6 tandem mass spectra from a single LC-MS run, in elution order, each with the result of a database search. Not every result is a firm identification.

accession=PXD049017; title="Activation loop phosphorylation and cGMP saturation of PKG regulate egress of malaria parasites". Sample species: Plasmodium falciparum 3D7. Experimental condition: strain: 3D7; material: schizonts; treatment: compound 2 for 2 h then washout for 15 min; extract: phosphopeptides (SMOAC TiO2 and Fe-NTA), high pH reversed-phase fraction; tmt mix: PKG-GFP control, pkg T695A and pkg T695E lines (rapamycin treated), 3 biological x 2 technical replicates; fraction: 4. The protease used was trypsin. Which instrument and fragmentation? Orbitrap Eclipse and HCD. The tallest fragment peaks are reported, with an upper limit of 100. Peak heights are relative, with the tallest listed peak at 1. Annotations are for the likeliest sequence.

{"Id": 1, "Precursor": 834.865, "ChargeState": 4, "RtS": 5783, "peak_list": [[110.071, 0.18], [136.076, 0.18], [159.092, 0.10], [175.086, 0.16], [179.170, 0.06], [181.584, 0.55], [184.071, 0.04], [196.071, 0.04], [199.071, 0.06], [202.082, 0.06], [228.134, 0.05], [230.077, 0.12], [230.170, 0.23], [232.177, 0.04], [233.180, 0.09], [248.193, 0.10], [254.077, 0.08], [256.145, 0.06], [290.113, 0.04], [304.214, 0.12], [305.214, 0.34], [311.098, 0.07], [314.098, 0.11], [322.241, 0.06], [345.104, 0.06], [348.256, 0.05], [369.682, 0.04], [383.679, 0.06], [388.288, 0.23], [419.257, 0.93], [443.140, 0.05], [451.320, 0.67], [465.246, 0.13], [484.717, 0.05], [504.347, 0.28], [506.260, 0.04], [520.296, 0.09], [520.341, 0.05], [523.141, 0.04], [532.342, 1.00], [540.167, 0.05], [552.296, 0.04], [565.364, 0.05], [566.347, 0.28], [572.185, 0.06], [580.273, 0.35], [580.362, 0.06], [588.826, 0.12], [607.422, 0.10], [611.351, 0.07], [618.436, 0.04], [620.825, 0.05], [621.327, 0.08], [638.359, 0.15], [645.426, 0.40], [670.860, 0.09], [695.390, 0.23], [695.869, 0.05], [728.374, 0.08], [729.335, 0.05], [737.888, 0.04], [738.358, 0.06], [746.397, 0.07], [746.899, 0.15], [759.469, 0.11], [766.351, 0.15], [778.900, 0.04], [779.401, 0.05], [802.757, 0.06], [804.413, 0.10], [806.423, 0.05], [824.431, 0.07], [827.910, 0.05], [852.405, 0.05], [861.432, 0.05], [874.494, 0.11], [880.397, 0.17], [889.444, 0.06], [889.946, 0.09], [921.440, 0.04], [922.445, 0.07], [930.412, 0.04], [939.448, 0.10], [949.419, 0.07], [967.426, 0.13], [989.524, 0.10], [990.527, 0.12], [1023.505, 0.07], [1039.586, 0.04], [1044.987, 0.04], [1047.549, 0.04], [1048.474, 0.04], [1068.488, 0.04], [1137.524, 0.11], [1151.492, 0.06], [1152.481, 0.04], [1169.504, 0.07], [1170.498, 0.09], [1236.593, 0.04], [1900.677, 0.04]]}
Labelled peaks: b2+ = 532.342, b1+ = 419.257, y1+ = 451.320, b3+ = 645.426, tag ion = 305.214, a2+ = 504.347, H immonium = 110.071, y2++ = 304.214, y7-CH4SO++ = 588.826, b4+ = 759.469, b5+ = 874.494, y2+ = 607.422, b6+ = 989.524, y13-CH4SO++ 13C = 889.946, y6-CH4SO++ = 520.296, y13-CH4SO++ = 889.444, int. NDD = 345.104, y7++ = 620.825, y6++ = 552.296, y13++ = 921.440, y6-CH4SO+ = 1039.586
First choice: [TMTpro]-NILNDDGS[Phospho]S[Phospho]DGNDTDVHSM[Oxidation]FDRK[TMTpro] (prob. 90%)

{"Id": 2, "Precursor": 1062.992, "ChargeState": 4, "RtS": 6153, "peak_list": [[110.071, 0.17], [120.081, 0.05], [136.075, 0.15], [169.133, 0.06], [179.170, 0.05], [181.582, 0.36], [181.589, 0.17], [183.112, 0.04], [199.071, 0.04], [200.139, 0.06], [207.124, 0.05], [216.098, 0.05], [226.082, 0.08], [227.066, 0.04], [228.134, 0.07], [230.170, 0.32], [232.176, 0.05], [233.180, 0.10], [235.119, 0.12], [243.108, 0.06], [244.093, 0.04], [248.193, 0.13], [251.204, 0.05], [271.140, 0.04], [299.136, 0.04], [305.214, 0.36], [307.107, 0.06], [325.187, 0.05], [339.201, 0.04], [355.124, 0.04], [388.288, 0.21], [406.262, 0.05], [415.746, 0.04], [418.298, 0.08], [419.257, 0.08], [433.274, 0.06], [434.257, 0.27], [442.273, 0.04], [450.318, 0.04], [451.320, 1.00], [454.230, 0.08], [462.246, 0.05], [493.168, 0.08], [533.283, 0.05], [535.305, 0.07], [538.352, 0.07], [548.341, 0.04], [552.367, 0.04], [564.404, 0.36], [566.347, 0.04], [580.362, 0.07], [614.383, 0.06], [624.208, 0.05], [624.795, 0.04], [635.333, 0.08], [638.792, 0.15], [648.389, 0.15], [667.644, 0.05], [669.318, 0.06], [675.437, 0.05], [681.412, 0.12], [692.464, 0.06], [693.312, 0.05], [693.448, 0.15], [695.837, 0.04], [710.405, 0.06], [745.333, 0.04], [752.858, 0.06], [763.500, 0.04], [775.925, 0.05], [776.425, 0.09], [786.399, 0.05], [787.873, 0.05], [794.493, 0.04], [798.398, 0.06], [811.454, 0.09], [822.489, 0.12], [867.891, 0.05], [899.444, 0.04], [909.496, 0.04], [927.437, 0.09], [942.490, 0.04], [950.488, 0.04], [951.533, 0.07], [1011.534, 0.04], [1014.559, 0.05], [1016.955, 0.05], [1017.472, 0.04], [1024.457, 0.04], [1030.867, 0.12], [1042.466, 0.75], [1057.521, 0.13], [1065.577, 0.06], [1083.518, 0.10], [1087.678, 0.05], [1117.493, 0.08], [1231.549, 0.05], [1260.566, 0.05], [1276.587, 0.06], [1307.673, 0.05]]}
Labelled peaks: y1+ = 451.320, b6+ = 1042.466, y2+ = 564.404, tag ion = 305.214, b1+ = 434.257, H immonium = 110.071, Y immonium = 136.075, b8++ = 638.792, y3+ = 693.448, int. PH = 235.119, y4+ = 822.489, b5+ = 927.437, int. NE-H2O = 226.082, b3+ = 635.333, int. LN = 228.134, y5+ = 951.533, int. LN-CO = 200.139, b8+ = 1276.587, y6+ = 1065.577, int. NQ = 243.108, b4+ = 798.398, b12++ = 867.891, int. PHLN = 462.246, int. NE-CO = 216.098, b11++ = 787.873, int. PHLNA = 533.283, y3-H2O+ = 675.437, int. PH-CO = 207.124, y8+ = 1307.673, a1+ = 406.262, b15-NH3++ = 1016.955, int. PHLNAC[Carbamidomethyl] = 693.312, b6-H2O+ = 1024.457, int. GVN = 271.140, int. NE = 244.093, a5+ = 899.444
First choice: [TMTpro]-ESNYEDPHLNAC[Carbamidomethyl]LSDS[Phospho]NIDGVNINQNEEELK[TMTpro] (prob. 50%); alternatively [TMTpro]-ESNYEDPHLNAC[Carbamidomethyl]LS[Phospho]DSNIDGVNINQNEEELK[TMTpro] (prob. 45%)

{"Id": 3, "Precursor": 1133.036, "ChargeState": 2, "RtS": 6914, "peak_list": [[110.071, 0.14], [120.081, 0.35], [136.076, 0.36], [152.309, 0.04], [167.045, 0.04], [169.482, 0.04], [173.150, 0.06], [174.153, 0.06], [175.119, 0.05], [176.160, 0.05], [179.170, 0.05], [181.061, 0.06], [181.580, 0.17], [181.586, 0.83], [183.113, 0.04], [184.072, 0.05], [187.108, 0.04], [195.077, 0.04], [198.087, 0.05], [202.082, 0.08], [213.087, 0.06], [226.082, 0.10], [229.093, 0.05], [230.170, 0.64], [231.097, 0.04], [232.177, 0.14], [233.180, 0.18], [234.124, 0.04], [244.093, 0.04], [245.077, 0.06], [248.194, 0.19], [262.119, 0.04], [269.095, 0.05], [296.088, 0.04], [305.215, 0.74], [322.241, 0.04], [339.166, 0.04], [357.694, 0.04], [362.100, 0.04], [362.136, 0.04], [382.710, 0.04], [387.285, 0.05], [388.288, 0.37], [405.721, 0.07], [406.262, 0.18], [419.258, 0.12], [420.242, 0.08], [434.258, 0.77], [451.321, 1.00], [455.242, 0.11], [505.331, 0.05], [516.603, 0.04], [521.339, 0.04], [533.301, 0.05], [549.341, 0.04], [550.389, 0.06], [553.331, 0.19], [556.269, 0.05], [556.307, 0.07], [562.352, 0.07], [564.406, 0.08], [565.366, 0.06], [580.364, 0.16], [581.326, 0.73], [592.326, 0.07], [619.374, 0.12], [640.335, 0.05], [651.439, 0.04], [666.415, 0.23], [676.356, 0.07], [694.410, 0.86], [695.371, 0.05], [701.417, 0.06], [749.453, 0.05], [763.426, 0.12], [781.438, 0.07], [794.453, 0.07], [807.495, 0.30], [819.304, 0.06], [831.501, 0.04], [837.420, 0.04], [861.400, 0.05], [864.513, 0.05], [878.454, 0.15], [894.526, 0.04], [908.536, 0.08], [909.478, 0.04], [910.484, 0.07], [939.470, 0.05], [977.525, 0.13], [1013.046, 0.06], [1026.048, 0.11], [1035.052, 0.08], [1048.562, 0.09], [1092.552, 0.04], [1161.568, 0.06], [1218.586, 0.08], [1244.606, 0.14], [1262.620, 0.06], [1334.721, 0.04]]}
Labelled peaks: y1+ = 451.321, b3+ = 694.410, b1+ = 434.258, tag ion = 305.215, b2+ = 581.326, F immonium = 120.081, b4+ = 807.495, a3+ = 666.415, a2+ = 553.331, a1+ = 406.262, y2+ = 580.364, y5-H3PO4+ = 878.454, y6-H3PO4+ = 977.525, y4-H3PO4+ = 763.426, int. NE-H2O = 226.082, b5+ = 908.536, y2-H2O+ = 562.352, y4+ = 861.400, y7-H3PO4+ = 1092.552, int. NE = 244.093
First choice: [TMTpro]-EFIITS[Phospho]DVDS[Phospho]NEK[TMTpro] (prob. 90%); alternatively [TMTpro]-EFIIT[Phospho]SDVDS[Phospho]NEK[TMTpro] (prob. 10%)

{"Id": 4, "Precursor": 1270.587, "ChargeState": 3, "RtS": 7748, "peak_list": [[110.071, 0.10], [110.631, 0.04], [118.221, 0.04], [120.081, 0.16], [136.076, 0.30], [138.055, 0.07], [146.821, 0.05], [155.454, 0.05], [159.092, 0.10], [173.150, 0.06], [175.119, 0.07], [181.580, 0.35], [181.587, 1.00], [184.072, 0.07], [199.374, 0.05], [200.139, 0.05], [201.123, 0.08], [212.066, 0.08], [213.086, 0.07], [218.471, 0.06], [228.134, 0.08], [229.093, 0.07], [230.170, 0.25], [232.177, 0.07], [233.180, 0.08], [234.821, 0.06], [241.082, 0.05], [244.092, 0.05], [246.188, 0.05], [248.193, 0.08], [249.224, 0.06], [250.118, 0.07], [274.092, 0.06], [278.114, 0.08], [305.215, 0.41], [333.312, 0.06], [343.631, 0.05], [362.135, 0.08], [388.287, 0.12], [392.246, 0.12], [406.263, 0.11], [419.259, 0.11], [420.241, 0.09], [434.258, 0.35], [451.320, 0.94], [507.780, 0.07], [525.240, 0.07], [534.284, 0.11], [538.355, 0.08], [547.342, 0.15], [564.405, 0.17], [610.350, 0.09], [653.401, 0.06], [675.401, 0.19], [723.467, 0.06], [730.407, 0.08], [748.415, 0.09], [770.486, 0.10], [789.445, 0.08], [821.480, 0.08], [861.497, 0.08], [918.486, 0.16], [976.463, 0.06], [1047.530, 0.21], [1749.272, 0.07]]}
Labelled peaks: y1+ = 451.320, tag ion = 305.215, b1+ = 434.258, Y immonium = 136.076, b6+ = 1047.530, b3+ = 675.401, F immonium = 120.081, b5+ = 918.486, b2+ = 547.342, a1+ = 406.263, y3+ = 770.486, b4+ = 789.445, y5++ = 507.780
First choice: [TMTpro]-ELQNEEYNLDVS[Phospho]NLNNMFEDEDRYK[TMTpro] (prob. 50%); alternatively [TMTpro]-ELQNEEY[Phospho]NLDVSNLNNMFEDEDRYK[TMTpro] (prob. 35%)

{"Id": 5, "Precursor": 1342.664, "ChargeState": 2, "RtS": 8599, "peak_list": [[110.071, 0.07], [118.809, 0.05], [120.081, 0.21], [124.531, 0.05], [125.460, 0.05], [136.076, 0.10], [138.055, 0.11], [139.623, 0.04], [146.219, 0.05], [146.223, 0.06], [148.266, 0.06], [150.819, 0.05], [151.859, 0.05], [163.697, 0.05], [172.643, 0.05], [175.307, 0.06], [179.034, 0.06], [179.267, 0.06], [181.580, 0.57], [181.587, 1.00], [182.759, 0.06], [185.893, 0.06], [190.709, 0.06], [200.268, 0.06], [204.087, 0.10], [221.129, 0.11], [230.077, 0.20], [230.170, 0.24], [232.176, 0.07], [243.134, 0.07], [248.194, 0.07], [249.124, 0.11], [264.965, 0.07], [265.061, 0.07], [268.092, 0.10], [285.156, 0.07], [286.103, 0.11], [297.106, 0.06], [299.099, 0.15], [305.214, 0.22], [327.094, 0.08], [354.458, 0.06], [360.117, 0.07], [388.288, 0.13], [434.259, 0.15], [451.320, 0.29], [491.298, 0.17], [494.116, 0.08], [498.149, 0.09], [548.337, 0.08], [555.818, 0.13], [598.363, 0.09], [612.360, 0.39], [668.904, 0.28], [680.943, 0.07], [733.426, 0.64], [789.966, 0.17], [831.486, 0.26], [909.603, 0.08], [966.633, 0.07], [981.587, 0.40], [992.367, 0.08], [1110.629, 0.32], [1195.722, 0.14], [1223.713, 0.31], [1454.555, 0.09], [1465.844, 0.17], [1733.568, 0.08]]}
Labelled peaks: b3+ = 981.587, b4+ = 1110.629, b5+ = 1223.713, b9-H3PO4++ = 831.486, tag ion = 305.214, F immonium = 120.081, b8++ = 789.966, b7+ = 1465.844, b1+ = 434.259, a5+ = 1195.722
First choice: [TMTpro]-EK[TMTpro]DEIIEIT[Phospho]FNDNDSTI (prob. 80%); alternatively [TMTpro]-EK[TMTpro]DEIIEITFNDNDS[Phospho]TI (prob. 10%)

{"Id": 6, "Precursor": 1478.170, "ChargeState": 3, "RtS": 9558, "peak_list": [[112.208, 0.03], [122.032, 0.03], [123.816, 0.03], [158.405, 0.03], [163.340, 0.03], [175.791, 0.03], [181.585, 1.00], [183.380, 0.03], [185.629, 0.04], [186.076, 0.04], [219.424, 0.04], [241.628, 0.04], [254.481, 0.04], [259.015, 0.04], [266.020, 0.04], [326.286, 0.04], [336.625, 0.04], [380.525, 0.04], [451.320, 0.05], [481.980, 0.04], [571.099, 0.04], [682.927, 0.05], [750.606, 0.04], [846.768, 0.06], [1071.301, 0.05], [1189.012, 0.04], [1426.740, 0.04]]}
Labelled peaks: nothing assigned
First choice: unknown